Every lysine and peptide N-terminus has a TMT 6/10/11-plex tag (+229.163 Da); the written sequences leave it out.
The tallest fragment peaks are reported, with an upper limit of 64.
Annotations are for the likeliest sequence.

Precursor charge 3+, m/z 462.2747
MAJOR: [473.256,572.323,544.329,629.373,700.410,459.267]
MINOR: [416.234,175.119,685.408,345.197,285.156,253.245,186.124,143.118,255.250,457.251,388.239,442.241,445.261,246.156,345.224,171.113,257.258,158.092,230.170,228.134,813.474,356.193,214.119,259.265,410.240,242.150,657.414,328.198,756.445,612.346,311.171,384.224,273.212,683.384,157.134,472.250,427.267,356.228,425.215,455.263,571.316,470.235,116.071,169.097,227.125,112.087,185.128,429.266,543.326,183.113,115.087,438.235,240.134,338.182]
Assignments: 112.087 [imm R-NH3]; 143.118 [GL-CO internal]; 157.134 [IA-CO internal]; 158.092 [y1-NH3]; 171.113 [GL internal]; 175.119 [y1]; 185.128 [IA internal]; 186.124 [NV-CO internal]; 214.119 [NV internal]; 228.134 [LN internal]; 230.170 [tag ion]; 242.150 [IAG internal]; 246.156 [y2]; 285.156 [GLN internal]; 328.198 [y3-NH3]; 345.197 [b1]; 345.224 [y3]; 356.193 [AGLN internal]; 384.224 [GLNV internal]; 388.239 [a2]; 416.234 [b2]; 442.241 [y4-NH3]; 445.261 [a3]; 459.267 [y4]; 473.256 [b3]; 544.329 [a4]; 572.323 [b4]; 612.346 [y6-NH3]; 629.373 [y6]; 657.414 [a5]; 683.384 [y7-NH3]; 685.408 [b5]; 700.410 [y7]; 756.445 [b6]; 813.474 [b7]
Candidate: DAGVIAGLNVAR
Confidence in the match: 0.99
Formula: C57[13C]4H106N17[15N]O18; Monoisotopic mass: 1383.8037 Da; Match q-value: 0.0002; Measured neutral mass: 1383.802 Da; Residues the ladder does not order: none

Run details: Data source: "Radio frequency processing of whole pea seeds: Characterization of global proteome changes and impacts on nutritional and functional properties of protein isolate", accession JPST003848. organism=Lathyrus oleraceus subsp. oleraceus. Recorded for this sample: material: seed protein isolate. The sample was digested using trypsin. Note that the instrument was Q Exactive.